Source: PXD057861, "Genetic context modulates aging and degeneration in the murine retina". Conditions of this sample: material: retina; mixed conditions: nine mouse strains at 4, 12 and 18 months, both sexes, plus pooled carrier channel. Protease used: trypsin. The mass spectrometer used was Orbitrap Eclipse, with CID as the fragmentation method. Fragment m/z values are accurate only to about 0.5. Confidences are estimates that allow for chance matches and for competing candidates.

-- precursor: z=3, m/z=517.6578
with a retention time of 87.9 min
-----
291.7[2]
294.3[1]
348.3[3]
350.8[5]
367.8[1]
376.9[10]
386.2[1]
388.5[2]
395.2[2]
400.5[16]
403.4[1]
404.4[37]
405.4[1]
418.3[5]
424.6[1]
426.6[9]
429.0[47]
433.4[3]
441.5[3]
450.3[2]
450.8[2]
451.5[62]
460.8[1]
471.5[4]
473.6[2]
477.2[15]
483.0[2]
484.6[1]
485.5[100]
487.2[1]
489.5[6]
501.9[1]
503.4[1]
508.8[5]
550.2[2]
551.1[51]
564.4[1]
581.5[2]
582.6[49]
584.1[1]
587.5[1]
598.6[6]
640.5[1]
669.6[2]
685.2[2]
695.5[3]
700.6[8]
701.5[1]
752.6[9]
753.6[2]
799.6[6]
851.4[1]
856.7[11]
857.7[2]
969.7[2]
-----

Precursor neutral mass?
Mass (neutral) 1549.952 Da, computed as (m/z − 1.00728) × 3.

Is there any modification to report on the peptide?
Yep: a TMTpro tag on the N-terminus and a TMTpro tag on K9.

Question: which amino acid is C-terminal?
The residue is lysine (K).

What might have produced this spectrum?
1. (tmtpro)-QPGIVGLMK(tmtpro), 99%

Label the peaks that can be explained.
[(485.5, "b7²⁺"), (451.5, "y1"), (551.1, "b8²⁺"), (582.6, "y2"), (429.0, "b6²⁺"), (400.5, "b5²⁺"), (856.7, "b6"), (376.9, "y4²⁺"), (426.6, "y5²⁺"), (752.6, "y4"), (700.6, "b4"), (799.6, "b5"), (350.8, "b4²⁺"), (695.5, "y3"), (348.3, "y3²⁺"), (291.7, "y2²⁺"), (753.6, "y4 isotope"), (857.7, "b6 isotope"), (701.5, "b4 isotope")]

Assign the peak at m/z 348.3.
The signal at m/z 348.3 is annotated y3²⁺: the last 3 residues (LMK), charge 2+.

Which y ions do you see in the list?
y1, y2, y3, y4 and y5.

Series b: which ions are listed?
b4, b5, b6, b7 and b8.